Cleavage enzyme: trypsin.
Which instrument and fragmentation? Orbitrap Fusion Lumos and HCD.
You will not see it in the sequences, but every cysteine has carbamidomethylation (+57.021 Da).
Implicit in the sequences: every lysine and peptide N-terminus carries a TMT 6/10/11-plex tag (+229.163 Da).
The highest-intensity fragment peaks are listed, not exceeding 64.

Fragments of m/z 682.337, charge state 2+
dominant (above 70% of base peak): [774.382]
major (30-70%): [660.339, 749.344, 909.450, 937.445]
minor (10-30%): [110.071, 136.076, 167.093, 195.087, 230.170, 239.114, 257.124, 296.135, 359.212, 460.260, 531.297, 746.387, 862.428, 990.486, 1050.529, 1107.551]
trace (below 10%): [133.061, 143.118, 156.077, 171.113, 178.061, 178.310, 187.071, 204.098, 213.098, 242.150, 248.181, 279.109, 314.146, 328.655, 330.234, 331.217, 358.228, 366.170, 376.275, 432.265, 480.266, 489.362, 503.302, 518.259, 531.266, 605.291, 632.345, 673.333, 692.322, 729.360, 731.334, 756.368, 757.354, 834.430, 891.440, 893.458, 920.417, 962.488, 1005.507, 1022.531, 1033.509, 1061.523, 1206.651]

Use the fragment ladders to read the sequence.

The uncharged mass of the precursor at m/z 682.337 (2+) is 1362.659 Da.

b ions: N-terminus first, starting mass one proton (1.007):
b1 359.212: +358.205 = E with the terminal +229.16
b2 460.260: +101.048 = T
b3 531.297: +71.037 = A
b4 660.339: +129.042 = E
b5 774.382: +114.043 = N
b6 937.445: +163.063 = Y
b7 1050.529: +113.084 = L/I
b8 1107.551: +57.022 = G
Remaining mass between the last b ion and MH+ - H2O: 238.11 = a gap that could be H + T

These singly charged ions give only part of the sequence: ETAENYLG<238.11>. L = Leu or Ile.

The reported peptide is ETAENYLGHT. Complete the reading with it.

238.11 = HT (calculated 238.107)
Peptide mass: 1362.662 Da (calculated).

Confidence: 0.99
Peak identities: 774.382 -> b5 | 937.445 -> b6 | 660.339 -> b4 | 909.450 -> a6 | 1107.551 -> b8 | 239.114 -> y2-18 | 230.170 -> tag ion | 195.087 -> internal GH | 1050.529 -> b7 | 531.297 -> b3 | 296.135 -> y3-18 | 359.212 -> b1 | 110.071 -> immonium H | 257.124 -> y2 | 136.076 -> immonium Y | 746.387 -> a5 | 460.260 -> b2 | 167.093 -> internal GH-28 | 314.146 -> y3 | 632.345 -> a4 | 331.217 -> a1 | 1022.531 -> a7 | 503.302 -> a3 | 757.354 -> b5-17 | 673.333 -> parent-18^2+ | 143.118 -> internal LG-28 | 1033.509 -> b7-17 | 432.265 -> a2 | 756.368 -> b5-18 | 171.113 -> internal LG | 920.417 -> b6-17